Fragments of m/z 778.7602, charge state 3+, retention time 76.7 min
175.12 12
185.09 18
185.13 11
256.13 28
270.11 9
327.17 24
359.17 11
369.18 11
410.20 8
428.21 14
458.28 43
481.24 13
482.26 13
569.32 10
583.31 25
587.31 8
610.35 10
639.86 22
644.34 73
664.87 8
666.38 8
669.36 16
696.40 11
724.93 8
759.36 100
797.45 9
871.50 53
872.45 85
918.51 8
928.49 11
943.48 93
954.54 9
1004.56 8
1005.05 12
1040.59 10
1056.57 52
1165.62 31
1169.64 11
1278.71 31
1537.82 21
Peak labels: y1 +R = 175.12 | y4 +PVS = 458.28 | y5 +E = 587.31 | y6 +G = 644.34 | y7 +D = 759.36 | y8 +I = 872.45 | y9 +A = 943.48 | y10 +L = 1056.57 | y11 +I = 1169.64 | y15 = 1537.82 | y18^2 +GLK = 918.51 | y20^2 +TA = 1004.56 | b2 +SP = 185.09 | b3 +A = 256.13 | b4 +A = 327.17 | b5 +T = 428.21 | b8 +AGL = 669.36 | b9 +K = 797.45 | b13 = 1165.62 | b13^2 = 583.31 | b14 +I = 1278.71 | b14^2 = 639.86 | b15^2 +L = 696.40 | b5-18 = 410.20 | b6-18 = 481.24 | internal LA = 185.13 | internal PGD = 270.11 | internal PGDV = 369.18 | internal PGDVI = 482.26 | y20^2 M+1 = 1005.05
Candidates:
1) SPAATAGLKPGDVILAIDGEPVSR (0.99)
Modifications: none
Elemental formula: C102H172N28O34
Monoisotopic mass: 2333.2591 Da
Error: -0.1 ppm
Share of listed intensity explained: 85%
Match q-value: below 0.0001
Species: Paracoccus denitrificans
Precursor neutral mass: 2333.259 Da
Residues whose order the peaks leave open: S1-P2, G7-L8, P10-V13, P21-S23

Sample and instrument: Material from Paracoccus denitrificans SD1 was analysed. Sample details: material: cells. Proteolysis: trypsin. These are HCD spectra acquired on Orbitrap Exploris 480.